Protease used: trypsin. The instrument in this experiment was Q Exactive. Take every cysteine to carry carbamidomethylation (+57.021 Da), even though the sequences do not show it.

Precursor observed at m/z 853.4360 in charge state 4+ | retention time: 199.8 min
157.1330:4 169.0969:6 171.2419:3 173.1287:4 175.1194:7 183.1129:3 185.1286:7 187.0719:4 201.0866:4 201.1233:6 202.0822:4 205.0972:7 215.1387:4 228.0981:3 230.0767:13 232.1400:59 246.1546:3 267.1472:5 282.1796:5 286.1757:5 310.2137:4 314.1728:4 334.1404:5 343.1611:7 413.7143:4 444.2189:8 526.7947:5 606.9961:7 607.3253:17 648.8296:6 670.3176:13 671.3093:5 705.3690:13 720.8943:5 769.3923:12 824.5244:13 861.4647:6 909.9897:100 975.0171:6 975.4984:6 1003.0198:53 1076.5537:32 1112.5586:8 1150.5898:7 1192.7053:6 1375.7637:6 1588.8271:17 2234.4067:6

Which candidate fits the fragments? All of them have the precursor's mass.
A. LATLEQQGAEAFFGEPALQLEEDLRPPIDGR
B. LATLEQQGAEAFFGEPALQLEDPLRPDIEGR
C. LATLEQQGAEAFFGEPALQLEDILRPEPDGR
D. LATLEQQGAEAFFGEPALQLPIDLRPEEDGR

Option C, LATLEQQGAEAFFGEPALQLEDILRPEPDGR. Per candidate, the matched b and y ions number 13 for A, 14 for B, 17 for C and 13 for D.

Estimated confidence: 99%
Annotation: 175.1194 (y1), 232.1400 (y2), 444.2189 (y4), 670.3176 (y6), 413.7143 (y7++), 526.7947 (y9++), 648.8296 (y11++), 705.3690 (y12++), 769.3923 (y13++), 861.4647 (y15++), 909.9897 (y16++), 606.9961 (y16+++), 1003.0198 (y18++), 1076.5537 (y19++), 185.1286 (b2), 286.1757 (b3), 1112.5586 (b11), 1150.5898 (y10-NH3), 157.1330 (a2), 169.0969 (internal PA), 187.0719 (internal GE), 201.0866 (internal AE), 205.0972 (internal FG), 215.1387 (internal TL), 282.1796 (internal PAL), 334.1404 (internal FGE)